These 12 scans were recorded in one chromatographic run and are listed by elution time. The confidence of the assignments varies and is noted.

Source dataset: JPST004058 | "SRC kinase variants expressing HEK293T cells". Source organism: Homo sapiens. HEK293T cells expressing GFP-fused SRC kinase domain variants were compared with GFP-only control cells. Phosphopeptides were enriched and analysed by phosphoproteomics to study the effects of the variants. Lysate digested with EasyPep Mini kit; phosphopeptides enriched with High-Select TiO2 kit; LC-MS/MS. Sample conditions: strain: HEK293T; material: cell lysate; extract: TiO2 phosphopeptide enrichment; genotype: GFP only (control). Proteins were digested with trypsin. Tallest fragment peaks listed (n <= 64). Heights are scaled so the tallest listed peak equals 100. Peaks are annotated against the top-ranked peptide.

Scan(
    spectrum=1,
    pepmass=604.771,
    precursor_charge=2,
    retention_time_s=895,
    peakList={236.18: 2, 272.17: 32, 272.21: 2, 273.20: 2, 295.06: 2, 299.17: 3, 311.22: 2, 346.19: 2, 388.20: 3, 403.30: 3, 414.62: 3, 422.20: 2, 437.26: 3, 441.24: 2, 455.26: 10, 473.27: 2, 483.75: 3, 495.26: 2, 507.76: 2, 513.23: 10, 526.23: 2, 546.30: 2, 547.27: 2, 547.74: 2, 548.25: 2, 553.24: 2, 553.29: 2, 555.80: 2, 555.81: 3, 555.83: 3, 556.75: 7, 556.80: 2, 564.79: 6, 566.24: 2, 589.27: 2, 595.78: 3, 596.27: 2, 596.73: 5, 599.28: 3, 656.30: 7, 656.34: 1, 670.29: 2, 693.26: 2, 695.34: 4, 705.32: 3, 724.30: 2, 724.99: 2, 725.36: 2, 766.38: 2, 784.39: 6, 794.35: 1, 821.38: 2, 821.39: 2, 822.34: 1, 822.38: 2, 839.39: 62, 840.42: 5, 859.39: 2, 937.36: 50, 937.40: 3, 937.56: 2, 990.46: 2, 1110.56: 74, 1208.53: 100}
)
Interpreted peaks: 272.17 = y2 +PR, 599.28 = y5 +PDD, 656.30 = y6 +G, 784.39 = y7 +K, 553.24 = b5, 822.34 = b8 +GPD, 937.36 = b9 +D, 766.38 = y7-H2O, 483.75 = y9-H3PO4++, 455.26 = b5-H3PO4, 839.39 = b9-H3PO4, 1208.53 = parent
Leading candidate: SGS(ph)LKGPDDPR, 75%; alternatively S(ph)GSLKGPDDPR, 25%
These differ only in where the modification sits.
Species: Homo sapiens

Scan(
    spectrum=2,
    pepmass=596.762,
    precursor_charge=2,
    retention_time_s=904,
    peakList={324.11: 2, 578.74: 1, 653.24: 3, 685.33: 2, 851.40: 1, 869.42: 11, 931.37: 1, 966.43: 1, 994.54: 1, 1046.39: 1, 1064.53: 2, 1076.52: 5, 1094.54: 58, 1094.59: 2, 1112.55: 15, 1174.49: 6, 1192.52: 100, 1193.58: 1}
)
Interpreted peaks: 685.33 = y5, 869.42 = y7 +PS, 324.11 = b2 +RS(ph), 931.37 = b7, 851.40 = y7-H2O, 1192.52 = parent
Leading candidate: RS(ph)PSPYYSR, 90%
Elemental formula: C49H74N15O18P

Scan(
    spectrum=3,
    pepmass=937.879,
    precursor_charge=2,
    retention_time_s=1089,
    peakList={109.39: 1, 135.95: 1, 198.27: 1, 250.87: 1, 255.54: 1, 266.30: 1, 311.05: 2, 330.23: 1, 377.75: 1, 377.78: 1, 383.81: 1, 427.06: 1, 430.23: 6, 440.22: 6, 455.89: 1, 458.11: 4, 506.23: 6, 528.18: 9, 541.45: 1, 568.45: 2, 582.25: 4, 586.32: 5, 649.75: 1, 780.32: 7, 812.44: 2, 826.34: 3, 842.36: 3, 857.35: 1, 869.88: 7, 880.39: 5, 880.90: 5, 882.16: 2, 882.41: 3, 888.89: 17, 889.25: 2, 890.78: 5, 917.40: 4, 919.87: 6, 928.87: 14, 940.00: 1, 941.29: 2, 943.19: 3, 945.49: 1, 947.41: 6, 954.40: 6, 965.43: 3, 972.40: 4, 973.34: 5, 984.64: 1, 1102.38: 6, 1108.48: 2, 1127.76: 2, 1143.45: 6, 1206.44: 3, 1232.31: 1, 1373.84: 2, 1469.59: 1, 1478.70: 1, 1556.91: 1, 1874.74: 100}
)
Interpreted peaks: 1206.44 = y12, 506.23 = b5, 1108.48 = y12-H3PO4, 954.40 = b9-NH3, 888.89 = parent-H3PO4++, 928.87 = parent-H2O++, 1874.74 = parent
Leading candidate: LSSSMYSSQGSSGSSQS(ph)K, 20%; alternatively LSSSMYSSQGSSGSS(ph)QSK, 10%; alternatively LSSSMYSSQGSSGS(ph)SQSK, 5%; alternatively LSSSMYSSQGS(ph)SGSSQSK, 5%; alternatively none of these, 60%
These differ only in where the modification sits.

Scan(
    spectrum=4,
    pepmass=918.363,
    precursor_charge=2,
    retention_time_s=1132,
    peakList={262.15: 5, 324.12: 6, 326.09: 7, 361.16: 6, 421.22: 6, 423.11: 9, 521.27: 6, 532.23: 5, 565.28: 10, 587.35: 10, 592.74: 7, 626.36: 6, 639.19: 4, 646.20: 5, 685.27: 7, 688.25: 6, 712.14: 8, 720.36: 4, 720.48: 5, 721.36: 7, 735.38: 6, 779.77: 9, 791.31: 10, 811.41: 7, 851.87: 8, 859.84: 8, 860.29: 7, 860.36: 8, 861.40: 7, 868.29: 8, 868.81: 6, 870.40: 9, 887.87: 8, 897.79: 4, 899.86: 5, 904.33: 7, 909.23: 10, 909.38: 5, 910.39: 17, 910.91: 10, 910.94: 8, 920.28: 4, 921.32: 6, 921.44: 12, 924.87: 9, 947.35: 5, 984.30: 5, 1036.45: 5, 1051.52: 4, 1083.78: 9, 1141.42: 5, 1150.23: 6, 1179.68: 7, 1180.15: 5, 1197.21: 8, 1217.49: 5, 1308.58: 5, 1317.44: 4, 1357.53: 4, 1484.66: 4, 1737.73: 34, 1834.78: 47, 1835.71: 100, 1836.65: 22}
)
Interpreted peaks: 262.15 = y2 +SR, 521.27 = y5 +TGT, 720.36 = y7 +QA, 921.44 = y9 +SN, 1308.58 = y12 +EEE, 423.11 = b3-H2O, 639.19 = b5-H2O, 688.25 = b6-H3PO4, 904.33 = b8-H3PO4, 984.30 = b8-H2O, 326.09 = a2, 1835.71 = parent
Leading candidate: S(ph)WSSEEESNQATGTSR, 60%; alternatively SWSS(ph)EEESNQATGTSR, 15%; alternatively SWS(ph)SEEESNQATGTSR, 10%
These differ only in where the modification sits.
Species: Homo sapiens

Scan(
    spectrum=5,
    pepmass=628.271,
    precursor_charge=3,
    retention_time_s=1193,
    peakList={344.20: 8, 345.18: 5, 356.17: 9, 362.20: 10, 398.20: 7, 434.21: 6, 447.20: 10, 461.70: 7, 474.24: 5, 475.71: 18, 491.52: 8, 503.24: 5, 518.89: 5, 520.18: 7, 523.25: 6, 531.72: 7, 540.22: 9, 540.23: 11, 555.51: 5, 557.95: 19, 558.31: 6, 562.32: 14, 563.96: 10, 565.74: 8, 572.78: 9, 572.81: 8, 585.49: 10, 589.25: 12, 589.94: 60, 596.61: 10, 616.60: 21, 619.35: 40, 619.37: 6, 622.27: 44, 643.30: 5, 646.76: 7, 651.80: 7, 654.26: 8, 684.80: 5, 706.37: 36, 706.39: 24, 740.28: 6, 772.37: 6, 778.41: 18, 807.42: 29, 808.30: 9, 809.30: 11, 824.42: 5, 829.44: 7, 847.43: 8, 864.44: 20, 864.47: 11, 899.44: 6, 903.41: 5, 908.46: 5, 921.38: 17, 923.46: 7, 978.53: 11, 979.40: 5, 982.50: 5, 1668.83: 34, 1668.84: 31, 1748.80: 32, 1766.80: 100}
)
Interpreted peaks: 362.20 = y3 +QSK, 562.32 = y5 +SL, 619.35 = y6 +G, 706.37 = y7 +S, 807.42 = y8 +T, 864.44 = y9 +G, 344.20 = y3-H2O, 345.18 = y3-NH3, 847.43 = y9-NH3, 808.30 = b7-H3PO4, 921.38 = b8-H3PO4, 540.23 = b10-H3PO4++, 622.27 = parent-H2O+++
Leading candidate: RAQS(ph)TDS(ph)LGTSGSLQSK, 45%; alternatively RAQST(ph)DS(ph)LGTSGSLQSK, 30%; alternatively RAQS(ph)T(ph)DSLGTSGSLQSK, 15%
These differ only in where the modification sits.
Species: Homo sapiens

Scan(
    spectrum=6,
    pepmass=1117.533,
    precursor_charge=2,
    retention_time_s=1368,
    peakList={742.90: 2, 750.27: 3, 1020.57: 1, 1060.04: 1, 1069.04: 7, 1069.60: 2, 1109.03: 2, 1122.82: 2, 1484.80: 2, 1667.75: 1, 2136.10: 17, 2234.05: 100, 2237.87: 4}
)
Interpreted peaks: 1484.80 = y14, 742.90 = y14++, 750.27 = b7, 1109.03 = parent-NH3++, 2234.05 = parent
Leading candidate: (ac)-S(ph)ETAPAAPAAPAPAEKT(ph)PVKK, 45%; alternatively (ac)-SET(ph)APAAPAAPAPAEKT(ph)PVKK, 15%; alternatively none of these, 40%
These differ only in where the modification sits.

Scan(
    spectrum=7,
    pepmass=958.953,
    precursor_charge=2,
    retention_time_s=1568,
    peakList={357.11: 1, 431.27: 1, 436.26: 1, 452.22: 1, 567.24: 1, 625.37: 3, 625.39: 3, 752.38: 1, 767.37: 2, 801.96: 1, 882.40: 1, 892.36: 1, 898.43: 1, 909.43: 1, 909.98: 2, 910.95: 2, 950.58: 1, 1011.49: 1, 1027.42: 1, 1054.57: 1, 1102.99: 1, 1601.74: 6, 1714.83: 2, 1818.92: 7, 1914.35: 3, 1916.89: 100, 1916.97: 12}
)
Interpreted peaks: 431.27 = y3 +RQK, 625.37 = y5 +PP, 1601.74 = y14, 1714.83 = y15 +L, 767.37 = b7, 882.40 = b8 +D, 752.38 = y14-H3PO4++, 1916.89 = parent
Leading candidate: MALPPQEDATAS(ph)PPRQK, 80%; alternatively MALPPQEDAT(ph)ASPPRQK, 10%
These differ only in where the modification sits.
Species: Homo sapiens

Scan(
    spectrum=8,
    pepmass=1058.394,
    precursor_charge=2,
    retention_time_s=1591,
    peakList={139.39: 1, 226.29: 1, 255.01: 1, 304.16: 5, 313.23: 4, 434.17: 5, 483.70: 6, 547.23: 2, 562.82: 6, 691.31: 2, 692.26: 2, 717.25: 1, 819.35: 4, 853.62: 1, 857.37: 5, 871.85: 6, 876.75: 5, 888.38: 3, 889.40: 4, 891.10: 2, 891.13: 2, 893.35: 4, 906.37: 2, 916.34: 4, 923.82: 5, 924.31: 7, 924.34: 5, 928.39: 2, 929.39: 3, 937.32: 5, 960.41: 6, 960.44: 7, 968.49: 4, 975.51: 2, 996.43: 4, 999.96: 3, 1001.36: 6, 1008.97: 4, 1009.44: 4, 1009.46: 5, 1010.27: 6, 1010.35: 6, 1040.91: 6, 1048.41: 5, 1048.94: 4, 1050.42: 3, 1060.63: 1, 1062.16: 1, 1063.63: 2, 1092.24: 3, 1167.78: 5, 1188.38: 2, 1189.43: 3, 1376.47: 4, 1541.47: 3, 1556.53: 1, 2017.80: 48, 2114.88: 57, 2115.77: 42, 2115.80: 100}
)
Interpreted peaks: 304.16 = y2 +ER, 819.35 = y6, 906.37 = y7 +S, 1188.38 = y9 +S(ph)D, 1541.47 = y12 +S(ph)GE, 923.82 = y15++ +AAY, 928.39 = b9, 888.38 = y7-H2O, 924.34 = y16-H3PO4++, 2115.77 = parent
Leading candidate: GLVAAYS(ph)GES(ph)DSEEEQER, 45%; alternatively GLVAAY(ph)SGES(ph)DSEEEQER, 25%; alternatively GLVAAYS(ph)GESDS(ph)EEEQER, 10%; alternatively GLVAAY(ph)SGESDS(ph)EEEQER, 5%; alternatively none of these, 15%
These differ only in where the modification sits.
Species: Homo sapiens

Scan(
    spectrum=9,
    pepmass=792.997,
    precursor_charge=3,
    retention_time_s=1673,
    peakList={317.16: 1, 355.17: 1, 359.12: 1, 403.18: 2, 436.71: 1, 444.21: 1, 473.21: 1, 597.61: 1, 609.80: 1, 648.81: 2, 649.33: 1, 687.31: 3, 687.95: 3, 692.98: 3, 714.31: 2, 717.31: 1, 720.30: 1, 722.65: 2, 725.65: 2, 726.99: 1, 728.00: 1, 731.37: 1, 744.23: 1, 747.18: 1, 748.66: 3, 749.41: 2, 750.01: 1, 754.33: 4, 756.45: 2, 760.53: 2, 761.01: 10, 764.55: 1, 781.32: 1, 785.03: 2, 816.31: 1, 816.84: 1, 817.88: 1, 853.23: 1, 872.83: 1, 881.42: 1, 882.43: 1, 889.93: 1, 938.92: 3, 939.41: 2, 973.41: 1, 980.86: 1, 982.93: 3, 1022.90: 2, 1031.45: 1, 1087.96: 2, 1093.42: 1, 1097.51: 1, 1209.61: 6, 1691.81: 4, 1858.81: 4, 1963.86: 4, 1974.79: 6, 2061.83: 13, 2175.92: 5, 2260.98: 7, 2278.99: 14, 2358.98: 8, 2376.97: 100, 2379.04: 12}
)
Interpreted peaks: 436.71 = y8++, 1209.61 = y11 +LSH, 648.81 = y12++ +S, 1974.79 = y18, 2061.83 = y19 +S, 687.95 = y19+++, 1087.96 = y20++ +L, 725.65 = y20+++, 403.18 = b4, 938.92 = y18-H3PO4++, 1963.86 = y19-H3PO4, 1022.90 = y19-NH3++, 816.31 = b16-H2O++, 2376.97 = parent
Leading candidate: SDLSS(ph)S(ph)SGSLSLSHGSSSLEHR, 15%; alternatively SDLSS(ph)SSGS(ph)LSLSHGSSSLEHR, 15%; alternatively SDLSS(ph)SS(ph)GSLSLSHGSSSLEHR, 10%; alternatively SDLSSS(ph)SGS(ph)LSLSHGSSSLEHR, 10%; alternatively none of these, 50%
These differ only in where the modification sits.

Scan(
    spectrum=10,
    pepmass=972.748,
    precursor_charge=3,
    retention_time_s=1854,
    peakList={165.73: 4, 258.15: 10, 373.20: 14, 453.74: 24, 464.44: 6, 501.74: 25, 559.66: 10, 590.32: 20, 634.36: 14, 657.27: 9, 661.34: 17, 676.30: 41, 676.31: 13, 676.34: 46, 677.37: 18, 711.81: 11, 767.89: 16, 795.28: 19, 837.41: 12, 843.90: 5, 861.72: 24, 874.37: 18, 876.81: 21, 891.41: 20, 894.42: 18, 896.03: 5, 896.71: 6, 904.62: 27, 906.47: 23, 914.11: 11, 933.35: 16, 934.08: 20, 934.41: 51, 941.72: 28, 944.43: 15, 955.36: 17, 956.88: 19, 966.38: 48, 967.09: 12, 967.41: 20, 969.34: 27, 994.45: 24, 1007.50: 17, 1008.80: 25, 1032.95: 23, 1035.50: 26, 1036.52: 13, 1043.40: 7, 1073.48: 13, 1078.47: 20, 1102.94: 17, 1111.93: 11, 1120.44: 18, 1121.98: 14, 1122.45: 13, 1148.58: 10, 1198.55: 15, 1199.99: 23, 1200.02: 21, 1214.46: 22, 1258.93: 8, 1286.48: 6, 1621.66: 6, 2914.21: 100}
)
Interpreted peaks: 590.32 = y5, 677.37 = y6 +S, 906.47 = y8 +TQ, 453.74 = y8++, 1035.50 = y9 +E, 1148.58 = y10 +L, 994.45 = y18++, 657.27 = b7-H3PO4, 944.43 = b10-H3PO4
Leading candidate: S(ph)QSSEGVSSLSSS(ph)PSNSLETQSQSLSR, 25%; alternatively S(ph)QSSEGVSSLSSSPSNS(ph)LETQSQSLSR, 20%; alternatively S(ph)QSSEGVSSLSSSPS(ph)NSLETQSQSLSR, 10%; alternatively S(ph)QSSEGVSSLSS(ph)SPSNSLETQSQSLSR, 5%; alternatively none of these, 40%
These differ only in where the modification sits.

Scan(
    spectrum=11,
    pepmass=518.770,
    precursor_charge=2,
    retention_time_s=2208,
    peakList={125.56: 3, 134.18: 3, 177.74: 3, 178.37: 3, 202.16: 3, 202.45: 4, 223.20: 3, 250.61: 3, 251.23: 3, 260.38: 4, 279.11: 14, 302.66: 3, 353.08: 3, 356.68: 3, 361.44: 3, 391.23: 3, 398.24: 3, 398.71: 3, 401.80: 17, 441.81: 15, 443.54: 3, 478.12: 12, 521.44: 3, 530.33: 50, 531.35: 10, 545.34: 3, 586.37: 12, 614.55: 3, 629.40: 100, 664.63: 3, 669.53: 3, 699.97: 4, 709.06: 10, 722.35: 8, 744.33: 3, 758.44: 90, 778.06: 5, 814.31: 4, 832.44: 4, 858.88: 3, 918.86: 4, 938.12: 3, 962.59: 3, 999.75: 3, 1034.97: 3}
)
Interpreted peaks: 530.33 = y4, 629.40 = y5 +V, 758.44 = y6 +E
Leading candidate: DYEVELLR, 90%
Elemental formula: C46H73N11O16 | Species: Homo sapiens

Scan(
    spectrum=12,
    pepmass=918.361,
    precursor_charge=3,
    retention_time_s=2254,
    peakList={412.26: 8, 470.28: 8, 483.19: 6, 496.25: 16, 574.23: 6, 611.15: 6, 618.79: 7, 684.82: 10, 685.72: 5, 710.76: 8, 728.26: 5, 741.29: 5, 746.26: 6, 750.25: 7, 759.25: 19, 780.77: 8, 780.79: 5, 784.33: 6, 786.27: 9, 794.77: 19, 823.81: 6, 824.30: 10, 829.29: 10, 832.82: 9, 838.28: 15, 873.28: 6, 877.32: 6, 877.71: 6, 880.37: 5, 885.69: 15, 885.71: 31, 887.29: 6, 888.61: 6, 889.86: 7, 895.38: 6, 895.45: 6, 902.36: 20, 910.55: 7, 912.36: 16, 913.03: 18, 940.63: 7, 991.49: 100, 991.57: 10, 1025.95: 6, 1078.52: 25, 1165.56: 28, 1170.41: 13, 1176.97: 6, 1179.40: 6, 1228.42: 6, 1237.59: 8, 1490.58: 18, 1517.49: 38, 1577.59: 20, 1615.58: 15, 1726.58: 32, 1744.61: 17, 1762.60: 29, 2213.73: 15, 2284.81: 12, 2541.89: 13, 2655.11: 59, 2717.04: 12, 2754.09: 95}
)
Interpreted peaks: 412.26 = y4, 991.49 = y9, 496.25 = y9++, 1078.52 = y10 +S, 1165.56 = y11 +S, 618.79 = y12++ +A, 1517.49 = b12, 759.25 = b12++, 794.77 = b13++ +A, 838.28 = b14++ +S, 1762.60 = b15 +S, 2284.81 = b19, 685.72 = b11-H2O++, 750.25 = b12-H2O++, 1490.58 = b13-H3PO4, 786.27 = b13-NH3++, 1577.59 = b14-H3PO4, 829.29 = b14-H2O++, 1744.61 = b15-H2O, 832.82 = b15-H3PO4++, 873.28 = b15-NH3++, 885.71 = parent-H3PO4+++, 912.36 = parent-H2O+++, 483.19 = internal DYFG
Leading candidate: FRFNSES(ph)ES(ph)GSEASSPDYFGPPAK, 20%; alternatively FRFNS(ph)ESES(ph)GSEASSPDYFGPPAK, 15%; alternatively FRFNSES(ph)ESGS(ph)EASSPDYFGPPAK, 15%; alternatively FRFNSESES(ph)GS(ph)EASSPDYFGPPAK, 15%; alternatively none of these, 35%
These differ only in where the modification sits.